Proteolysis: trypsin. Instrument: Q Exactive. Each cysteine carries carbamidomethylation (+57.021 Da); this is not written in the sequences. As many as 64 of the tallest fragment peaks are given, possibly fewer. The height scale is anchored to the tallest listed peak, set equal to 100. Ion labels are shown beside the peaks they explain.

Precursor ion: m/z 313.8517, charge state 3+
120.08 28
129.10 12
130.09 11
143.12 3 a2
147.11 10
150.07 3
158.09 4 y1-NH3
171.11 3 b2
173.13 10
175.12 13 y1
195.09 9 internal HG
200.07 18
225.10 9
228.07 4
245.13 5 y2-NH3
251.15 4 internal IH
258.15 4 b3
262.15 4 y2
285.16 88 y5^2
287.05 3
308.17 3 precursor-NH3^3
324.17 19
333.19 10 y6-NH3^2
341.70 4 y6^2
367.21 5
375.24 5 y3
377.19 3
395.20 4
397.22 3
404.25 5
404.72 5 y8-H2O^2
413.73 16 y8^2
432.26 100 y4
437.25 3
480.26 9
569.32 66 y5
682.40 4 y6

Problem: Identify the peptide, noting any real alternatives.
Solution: LGSIHGLSR
Estimated confidence: near certain

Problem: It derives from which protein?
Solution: Jacalin-related lectin 4 (JAL4, Q9LQ31), residues 57 to 65; number of other genes with the same peptide: 5.

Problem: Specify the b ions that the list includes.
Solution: b2 and b3.

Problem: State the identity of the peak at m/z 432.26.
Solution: m/z 432.26, ion y4, the last 4 residues (GLSR), charge 1+.

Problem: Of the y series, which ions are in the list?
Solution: y1, y2, y3, y4, y5, y6 and y8.